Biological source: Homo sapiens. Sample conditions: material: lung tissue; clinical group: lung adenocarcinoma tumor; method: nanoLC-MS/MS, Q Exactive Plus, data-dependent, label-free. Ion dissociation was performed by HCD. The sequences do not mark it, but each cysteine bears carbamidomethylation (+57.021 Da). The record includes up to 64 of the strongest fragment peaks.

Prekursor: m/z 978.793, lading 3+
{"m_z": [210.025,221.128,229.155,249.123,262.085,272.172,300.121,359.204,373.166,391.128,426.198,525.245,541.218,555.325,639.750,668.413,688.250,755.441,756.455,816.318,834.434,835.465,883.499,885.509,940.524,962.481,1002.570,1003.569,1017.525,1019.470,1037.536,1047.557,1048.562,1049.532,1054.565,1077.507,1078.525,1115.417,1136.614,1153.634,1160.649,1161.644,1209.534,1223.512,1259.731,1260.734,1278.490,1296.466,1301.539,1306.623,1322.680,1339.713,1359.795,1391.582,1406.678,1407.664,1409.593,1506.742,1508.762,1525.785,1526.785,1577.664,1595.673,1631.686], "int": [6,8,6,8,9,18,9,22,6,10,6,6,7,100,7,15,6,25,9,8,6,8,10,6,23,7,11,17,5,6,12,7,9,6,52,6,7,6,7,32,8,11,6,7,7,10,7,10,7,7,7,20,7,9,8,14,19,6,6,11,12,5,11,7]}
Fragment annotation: 272.172 is y2, 359.204 is y3, 555.325 is y5, 668.413 is y6, 755.441 is y7, 883.499 is y8, 940.524 is y9, 1054.565 is y10, 1153.634 is y11, 1339.713 is y12, 1525.785 is y13, 262.085 is b2, 391.128 is b3, 816.318 is b7, 1409.593 is b12, 1595.673 is b13, 221.128 is y4-NH3++, 1037.536 is y10-NH3, 1136.614 is y11-NH3, 1322.680 is y12-NH3, 1508.762 is y13-NH3, 1278.490 is b11-H2O, 1391.582 is b12-H2O, 1577.664 is b13-H2O, 373.166 is internal WW, 426.198 is internal PEAQ, 1526.785 is y13 M+1
Match: TCEPEAQN[+0.9840]TTYLWWVNGQSLPVSPR
P(correct): 0.95
Competing matches: TCEPEAQ[+0.9840]NTTYLWWVNGQSLPVSPR [0.05]
The site of the modification is ambiguous.
Modifications: deamidation on N8
Elemental formula: C130H192N34O42S
Monoisotopic mass: 2933.3654 Da
Matched intensity: 62%
Protein match: Cell adhesion molecule CEACAM5 (CEACAM5, P06731)
Neutral mass: 2933.357 Da
Order taken from the database: T1-C2, P4-Q7, N8-L12, P21-V22, P24-R25